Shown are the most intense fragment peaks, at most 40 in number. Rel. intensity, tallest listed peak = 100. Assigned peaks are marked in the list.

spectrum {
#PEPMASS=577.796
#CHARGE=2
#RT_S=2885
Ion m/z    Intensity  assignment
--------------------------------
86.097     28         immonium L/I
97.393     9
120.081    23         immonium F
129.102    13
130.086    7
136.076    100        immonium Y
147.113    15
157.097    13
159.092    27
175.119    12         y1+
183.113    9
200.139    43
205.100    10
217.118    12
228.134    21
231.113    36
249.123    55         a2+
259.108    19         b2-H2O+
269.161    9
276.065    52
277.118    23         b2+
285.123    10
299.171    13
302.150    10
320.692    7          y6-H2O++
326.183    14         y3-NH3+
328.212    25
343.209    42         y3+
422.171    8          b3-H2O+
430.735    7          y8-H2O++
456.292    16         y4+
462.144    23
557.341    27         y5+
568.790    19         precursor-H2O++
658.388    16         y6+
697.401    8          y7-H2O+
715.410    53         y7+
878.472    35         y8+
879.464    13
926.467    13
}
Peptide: EFYGTTLPAR (prob. 99%)
Theoretical neutral mass: 1153.5768 Da | Bonds covered: 7 of 9 | Precursor neutral mass: 1153.577 Da | Order not shown by the fragments: E1-F2, P8-A9

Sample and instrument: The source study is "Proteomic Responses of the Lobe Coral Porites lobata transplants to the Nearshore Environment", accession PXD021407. This sample is of Porites lobata origin. Sample details: material: coral fragment; extract: host S9 post-mitochondrial protein fraction, tryptic digest. Protease used: trypsin. Fragmentation: HCD; instrument: Q Exactive.